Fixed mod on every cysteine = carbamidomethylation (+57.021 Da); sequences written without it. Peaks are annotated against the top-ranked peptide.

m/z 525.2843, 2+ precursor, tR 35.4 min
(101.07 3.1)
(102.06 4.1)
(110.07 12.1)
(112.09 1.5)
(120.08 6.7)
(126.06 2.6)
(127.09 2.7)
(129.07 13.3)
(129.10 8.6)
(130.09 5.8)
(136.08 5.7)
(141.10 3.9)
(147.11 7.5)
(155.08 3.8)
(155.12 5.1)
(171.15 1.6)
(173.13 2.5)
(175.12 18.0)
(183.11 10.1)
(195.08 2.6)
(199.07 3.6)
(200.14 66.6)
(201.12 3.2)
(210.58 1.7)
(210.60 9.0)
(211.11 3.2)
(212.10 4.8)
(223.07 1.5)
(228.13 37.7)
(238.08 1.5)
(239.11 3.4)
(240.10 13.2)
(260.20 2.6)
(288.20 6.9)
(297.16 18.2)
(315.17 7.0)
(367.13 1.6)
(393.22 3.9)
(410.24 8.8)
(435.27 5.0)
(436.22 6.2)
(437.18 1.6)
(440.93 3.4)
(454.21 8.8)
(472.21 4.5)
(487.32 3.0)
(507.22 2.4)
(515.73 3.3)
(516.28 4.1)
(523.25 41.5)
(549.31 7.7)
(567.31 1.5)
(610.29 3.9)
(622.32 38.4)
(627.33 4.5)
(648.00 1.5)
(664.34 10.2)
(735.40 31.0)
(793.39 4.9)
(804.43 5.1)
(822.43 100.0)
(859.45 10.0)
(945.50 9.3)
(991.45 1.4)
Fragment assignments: y1 +R 175.12, y4 +SSS 436.22, y5 +S 523.25, y6 +V 622.32, y7 +L 735.40, y8 +S 822.43, b2 +NL 228.13, b3 +S 315.17, y8-H2O 804.43, b2-NH3 211.11, b3-H2O 297.16, b4-H2O 410.24, a2 200.14, prec-H2O++ 516.28, int. LS-CO 173.13, int. LS-H2O 183.11, int. LS 201.12, imm(R-NH3) 112.09
Peptide candidates: {"NLSLVSSSSR": 0.99}
PTMs: none
Molecular formula: C42H76N14O17
Bonds covered: 6 of 9
Measured neutral mass: 1048.554 Da

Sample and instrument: Sampled organism(s): Homo sapiens. Experimental condition: strain: U2OS; material: cells; method: Q Exactive HF. Protease for the digest: trypsin. Fragmentation | HCD.